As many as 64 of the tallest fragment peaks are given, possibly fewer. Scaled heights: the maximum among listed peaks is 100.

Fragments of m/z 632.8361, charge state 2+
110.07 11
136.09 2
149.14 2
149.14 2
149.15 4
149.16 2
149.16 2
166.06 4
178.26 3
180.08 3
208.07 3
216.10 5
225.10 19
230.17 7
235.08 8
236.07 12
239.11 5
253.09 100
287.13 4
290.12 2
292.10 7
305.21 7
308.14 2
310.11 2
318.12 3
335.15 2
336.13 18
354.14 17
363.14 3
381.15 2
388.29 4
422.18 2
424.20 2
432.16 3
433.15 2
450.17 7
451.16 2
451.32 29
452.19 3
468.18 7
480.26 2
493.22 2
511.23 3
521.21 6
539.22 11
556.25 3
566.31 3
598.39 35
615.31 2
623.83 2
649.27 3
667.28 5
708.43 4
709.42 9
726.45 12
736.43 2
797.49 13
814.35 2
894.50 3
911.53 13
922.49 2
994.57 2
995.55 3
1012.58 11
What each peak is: y1 +K[TMTpro] at 451.32; y2 +F at 598.39; y3 +Q at 726.45; y4 +A at 797.49; y5 +N at 911.53; y6 +T at 1012.58; b2 +DH at 253.09; b3 +T at 354.14; b4 +N at 468.18; b5 +A at 539.22; b6 +Q at 667.28; b7 +F at 814.35; y3-H2O at 708.43; y3-NH3 at 709.42; y5-NH3 at 894.50; y6-H2O at 994.57; y6-NH3 at 995.55; y7-H2O^2 at 566.31; b2-H2O at 235.08; b3-H2O at 336.13; b4-H2O at 450.17; b4-NH3 at 451.16; b5-H2O at 521.21; b6-H2O at 649.27; a2 at 225.10; a5 at 511.23; prec-H2O^2 at 623.83; internal-TN at 216.10; internal-HT at 239.11; internal-TNA at 287.13; internal-HTNA at 424.20; immonium H at 110.07; intact tag at 305.21
Candidates:
- DHTNAQFK[TMTpro] (secure)
Mods: a TMTpro tag on K8; Chemical formula: C49[13C]7H86N14[15N]2O17; Matched intensity: 80%; Bonds covered: 6 of 7; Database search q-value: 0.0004; Protein match: NADH dehydrogenase [ubiquinone] iron-sulfur protein 3, mitochondrial (Ndufs3, Q9DCT2); Location: 101-108; Taxon: Mus musculus; Neutral mass: 1263.658 Da

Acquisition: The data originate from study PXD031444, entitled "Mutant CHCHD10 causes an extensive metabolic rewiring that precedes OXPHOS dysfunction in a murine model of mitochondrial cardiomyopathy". The sample originates from Mus musculus. Experimental condition: material: heart. Protein cleavage by trypsin. Instrument: Orbitrap Fusion Lumos, HCD.